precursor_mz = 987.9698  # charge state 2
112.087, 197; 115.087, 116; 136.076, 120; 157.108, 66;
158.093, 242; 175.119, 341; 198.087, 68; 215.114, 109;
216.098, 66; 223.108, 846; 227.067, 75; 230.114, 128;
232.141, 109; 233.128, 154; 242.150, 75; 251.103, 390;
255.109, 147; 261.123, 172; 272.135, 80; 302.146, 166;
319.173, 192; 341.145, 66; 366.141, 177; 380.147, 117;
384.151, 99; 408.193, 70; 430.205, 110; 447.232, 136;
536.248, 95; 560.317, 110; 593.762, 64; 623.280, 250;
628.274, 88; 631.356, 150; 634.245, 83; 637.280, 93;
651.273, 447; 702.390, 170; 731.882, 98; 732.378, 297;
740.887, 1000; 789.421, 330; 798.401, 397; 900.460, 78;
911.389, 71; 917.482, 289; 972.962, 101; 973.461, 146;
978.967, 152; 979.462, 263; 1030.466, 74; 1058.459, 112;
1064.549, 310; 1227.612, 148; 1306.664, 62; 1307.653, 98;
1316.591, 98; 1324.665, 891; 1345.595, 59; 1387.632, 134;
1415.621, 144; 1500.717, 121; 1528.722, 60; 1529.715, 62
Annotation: 112.087 R-NH3 immonium; 136.076 Y immonium; 157.108 y1-H2O; 158.093 y1-NH3; 175.119 y1; 198.087 internal QS-H2O; 215.114 y2-NH3; 216.098 internal QS; 223.108 a2; 230.114 internal SAA; 232.141 y2; 233.128 internal PY-CO; 242.150 internal LQ; 251.103 b2; 261.123 internal PY; 272.135 internal DR; 302.146 y3-NH3; 319.173 y3; 380.147 b3; 408.193 internal PYF; 430.205 y4-NH3; 447.232 y4; 536.248 internal PYFQ; 560.317 y5; 593.762 b9^2; 623.280 a5; 628.274 b10-H2O^2; 631.356 y6; 634.245 b5-NH3; 637.280 b10^2; 651.273 b5; 702.390 y7; 731.882 y13-H2O^2; 732.378 y13-NH3^2; 740.887 y13^2; 789.421 y8; 798.401 y14^2; 900.460 y9-NH3; 911.389 b7; 917.482 y9; 978.967 prec-H2O^2; 979.462 prec-NH3^2; 1030.466 a8; 1058.459 b8; 1064.549 y10; 1227.612 y11; 1306.664 y12-H2O; 1324.665 y12; 1387.632 a12; 1415.621 b12
What it could be:
1. SYEDRPYFQSAALQSGR (high, 99%)
Theoretical neutral mass: 1973.9232 Da; Mass error: +1.0 ppm; Backbone bonds with an ion: 15 of 16; Neutral mass: 1973.925 Da; Order not shown by the fragments: S1-Y2

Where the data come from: Conditions of this sample: run type: standard. Tandem mass spectra were obtained by HCD. The peptides are synthetic standards.